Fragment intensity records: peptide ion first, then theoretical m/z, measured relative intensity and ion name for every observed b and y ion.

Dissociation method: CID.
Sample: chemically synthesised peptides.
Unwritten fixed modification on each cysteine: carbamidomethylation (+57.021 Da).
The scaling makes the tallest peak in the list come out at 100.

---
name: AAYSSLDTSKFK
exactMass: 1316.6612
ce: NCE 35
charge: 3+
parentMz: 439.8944
mz: [143.081,147.113,255.158,294.181,305.682,306.145,363.195,419.737,422.276,463.253,480.209,506.769,509.308,512.751,588.301,610.356,623.819,708.320,725.383,838.467,896.400,925.499,1024.495]
intensity: [4.0,0.1,0.1,0.1,2.1,2.1,0.3,1.1,0.2,3.4,0.1,14.7,0.2,0.1,100.0,0.3,7.6,0.3,0.1,0.1,0.1,0.1,0.1]
annotation: ["b2","y1","y4(2+)","y2","y5(2+)","b3","y6(2+)","y7(2+)","y3","y8(2+)","b5","y9(2+)","y4","b10(2+)","y10(2+)","y5","y11(2+)","b7","y6","y7","b9","y8","b10"]

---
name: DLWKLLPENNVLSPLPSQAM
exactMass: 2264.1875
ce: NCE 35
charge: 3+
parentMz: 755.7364
mz: [221.095,229.118,272.150,349.154,385.234,415.198,436.186,498.282,533.239,543.293,555.303,612.325,646.323,656.377,661.859,718.401,743.376,761.917,769.461,810.443,830.408,866.985,915.512,943.492,995.556,1019.046,1023.057,1042.560,1058.575,1075.588,1109.599,1156.603,1223.642,1270.646,1322.710,1399.689,1435.794,1522.826,1732.963]
intensity: [3.2,1.6,0.9,1.7,3.7,5.4,2.4,3.2,41.1,6.1,11.4,20.1,7.5,13.1,65.1,84.6,51.1,7.8,88.2,8.0,78.7,26.7,5.9,64.8,7.3,10.9,53.0,5.8,100.0,2.5,3.4,2.2,3.7,1.2,3.8,0.2,3.1,1.0,0.5]
annotation: ["y2","b2","b4(2+)","y3","b6(2+)","b3","y4","b8(2+)","y5","b4","b9(2+)","b10(2+)","y6","b5","b11(2+)","b12(2+)","y7","b13(2+)","b6","b14(2+)","y8","b15(2+)","b16(2+)","y9","b8","y18(2+)","b18(2+)","y10","b19(2+)","y19(2+)","b9","y11","b10","y12","b11","y13","b12","b13","b15"]

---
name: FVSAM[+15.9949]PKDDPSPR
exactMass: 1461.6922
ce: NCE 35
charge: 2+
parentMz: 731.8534
mz: [247.144,272.172,334.176,359.204,389.202,405.213,407.706,456.233,456.257,504.229,529.750,552.249,565.269,571.283,596.271,608.785,644.798,649.301,658.319,686.310,892.423,911.458,1007.450,1058.494,1191.535,1216.563,1288.588,1315.631]
intensity: [1.1,2.0,0.9,3.8,1.3,0.5,0.2,100.0,100.0,2.6,2.6,5.4,1.8,6.3,1.2,8.3,5.4,3.8,4.8,9.6,8.6,8.6,84.8,0.8,0.6,1.6,1.0,1.9]
annotation: ["b2","y2","b3","y3","b7(2+)","b4","y7(2+)","y8(2+)","y4","b9(2+)","y9(2+)","b5","y10(2+)","y5","b11(2+)","y11(2+)","b12(2+)","b6","y12(2+)","y6","b8","y8","b9","y9","b11","y11","b12","y12"]

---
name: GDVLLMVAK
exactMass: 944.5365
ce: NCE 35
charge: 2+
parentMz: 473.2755
mz: [147.113,173.056,218.150,272.124,281.175,317.218,337.717,385.208,387.251,444.765,448.259,498.292,561.343,629.333,674.427,728.401,773.495,799.438]
intensity: [3.0,5.1,12.7,37.7,0.7,14.1,2.3,41.3,43.3,13.5,50.8,38.7,100.0,15.4,86.6,15.5,19.9,12.7]
annotation: ["y1","b2","y2","b3","y5(2+)","y3","y6(2+)","b4","y7(2+)","y8(2+)","y4","b5","y5","b6","y6","b7","y7","b8"]

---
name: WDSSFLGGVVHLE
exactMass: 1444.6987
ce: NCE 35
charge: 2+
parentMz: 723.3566
mz: [261.145,302.114,327.184,389.146,398.203,412.237,476.178,497.272,529.287,572.803,593.288,596.340,623.246,630.317,649.830,653.362,710.383,736.330,793.352,823.467,850.373,949.441,970.536,1048.510,1057.568,1144.600,1185.569,1259.627,1298.653]
intensity: [3.4,10.4,0.4,7.0,20.9,0.5,3.2,23.2,0.2,3.1,8.2,13.5,13.3,2.1,20.1,28.4,100.0,11.0,6.6,61.3,4.1,9.7,24.8,11.7,15.0,36.5,8.4,4.0,1.5]
annotation: ["y2","b2","y6(2+)","b3","y3","y8(2+)","b4","y4","y10(2+)","y11(2+)","b11(2+)","y5","b5","y12(2+)","b12(2+)","y6","y7","b6","b7","y8","b8","b9","y9","b10","y10","y11","b11","y12","b12"]

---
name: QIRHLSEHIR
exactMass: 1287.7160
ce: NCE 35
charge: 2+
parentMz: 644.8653
mz: [242.150,288.203,398.251,425.262,446.243,501.267,524.294,535.310,554.305,557.809,580.836,641.337,648.394,735.426,754.421,864.469,891.480,1001.528,1047.581,1114.612,1160.665]
intensity: [2.3,7.3,24.0,100.0,13.2,49.3,12.0,24.4,24.4,40.1,27.0,3.9,3.1,9.1,16.6,85.6,94.1,13.5,4.7,59.5,5.5]
annotation: ["b2","y2","b3","y3","y7(2+)","b8(2+)","y8(2+)","b4","y4","b9(2+)","y9(2+)","y5","b5","b6","y6","b7","y7","b8","y8","b9","y9"]

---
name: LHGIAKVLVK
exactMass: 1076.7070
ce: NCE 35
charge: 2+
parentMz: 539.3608
mz: [246.181,251.150,308.172,329.237,359.265,360.232,414.289,416.774,421.256,458.334,466.308,482.819,492.293,586.429,620.388,657.466,719.456,770.550,827.571,832.540,931.609,964.630]
intensity: [2.8,44.8,9.1,0.2,2.3,1.5,1.3,1.9,6.7,7.6,8.1,57.2,4.5,3.9,2.8,15.8,3.8,6.6,100.0,6.9,17.7,0.4]
annotation: ["y2","b2","b3","y6(2+)","y3","b7(2+)","y8(2+)","b8(2+)","b4","y4","b9(2+)","y9(2+)","b5","y5","b6","y6","b7","y7","y8","b8","b9","y9"]

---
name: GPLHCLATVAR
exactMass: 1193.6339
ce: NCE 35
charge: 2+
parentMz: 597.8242
mz: [175.119,246.156,259.158,268.166,283.131,339.673,345.224,395.716,405.224,425.716,446.272,464.245,517.309,520.787,565.255,569.313,630.393,678.339,749.376,790.424,850.424,927.483,949.492,1020.530,1040.567]
intensity: [1.7,7.1,0.3,2.0,2.8,0.3,5.8,1.2,22.2,0.3,12.8,100.0,15.7,8.3,13.7,49.6,24.5,9.0,9.7,89.6,3.2,28.2,6.6,6.4,12.5]
annotation: ["y1","y2","y5(2+)","b3","b5(2+)","b6(2+)","y3","y7(2+)","b4","b8(2+)","y4","y8(2+)","y5","y9(2+)","b5","y10(2+)","y6","b6","b7","y7","b8","y8","b9","b10","y9"]

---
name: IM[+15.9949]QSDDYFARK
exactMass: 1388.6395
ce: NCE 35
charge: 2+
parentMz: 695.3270
mz: [261.127,303.214,342.695,374.251,389.185,400.208,457.722,476.217,501.238,521.319,565.267,591.244,622.274,638.785,684.383,706.271,799.410,869.335,914.437,1001.469,1016.403,1087.440,1129.527,1243.541,1276.563]
intensity: [20.6,4.9,0.5,12.9,9.8,0.8,1.9,7.5,1.9,19.3,34.4,37.3,13.3,81.3,95.1,16.2,100.0,3.3,28.0,60.3,7.6,3.1,74.6,10.5,1.2]
annotation: ["b2","y2","y5(2+)","y3","b3","y6(2+)","y7(2+)","b4","y8(2+)","y4","y9(2+)","b5","b10(2+)","y10(2+)","y5","b6","y6","b7","y7","y8","b8","b9","y9","b10","y10"]

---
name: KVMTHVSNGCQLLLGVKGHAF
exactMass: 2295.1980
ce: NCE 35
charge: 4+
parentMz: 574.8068
mz: [166.086,180.109,187.104,216.106,220.127,228.171,232.800,237.123,239.134,280.153,299.163,299.825,314.524,318.832,348.697,352.218,358.198,359.211,372.176,374.182,392.213,394.905,414.740,414.862,431.204,448.248,449.234,452.557,460.259,467.255,471.282,477.745,490.251,505.270,527.824,527.946,534.280,546.953,559.299,567.303,579.976,591.853,597.318,612.989,621.790,622.674,641.682,646.672,658.367,671.869,678.332,687.368,690.352,696.386,700.379,715.389,723.375,734.874,757.401,783.418,791.416,800.917,819.926,828.473,850.451,869.461,897.461,933.508,941.557,954.483,969.504,1030.548,1054.641,1114.513,1182.699,1242.572,1342.730]
intensity: [3.8,0.2,1.0,0.6,0.2,1.4,0.9,5.1,0.7,0.9,4.4,1.3,1.7,0.2,7.9,1.1,4.1,2.2,1.7,2.1,3.9,1.9,10.0,10.0,6.9,3.5,2.4,7.3,3.3,4.0,4.9,4.4,6.2,7.9,4.8,4.8,24.7,9.9,24.4,43.2,4.6,3.8,13.3,11.6,13.3,14.7,2.7,9.4,6.7,9.9,29.1,27.0,27.6,6.8,12.5,26.5,100.0,24.4,15.7,6.9,8.1,40.3,2.8,18.1,5.8,4.2,1.8,0.7,4.4,0.9,0.6,0.4,1.0,0.9,0.3,0.3,0.1]
annotation: ["y1","b3(2+)","y5(3+)","y4(2+)","y6(3+)","b2","b6(3+)","y2","y7(3+)","y5(2+)","b5(2+)","b8(3+)","y9(3+)","b9(3+)","b6(2+)","y10(3+)","y7(2+)","b3","b10(3+)","y3","b7(2+)","y11(3+)","y8(2+)","b11(3+)","y4","y12(3+)","b8(2+)","b12(3+)","b4","y13(3+)","y9(2+)","b9(2+)","b13(3+)","y14(3+)","y10(2+)","b14(3+)","y15(3+)","b15(3+)","y5","y16(3+)","b16(3+)","y11(2+)","b5","y17(3+)","b11(2+)","b17(3+)","b18(3+)","y18(3+)","y6","y12(2+)","b12(2+)","b19(3+)","y19(3+)","b6","y13(2+)","y7","y20(3+)","b13(2+)","y14(2+)","b7","b14(2+)","y15(2+)","b15(2+)","y8","y16(2+)","b16(2+)","b8","b17(2+)","y9","b9","y18(2+)","b19(2+)","y10","b10","y11","b11","y12"]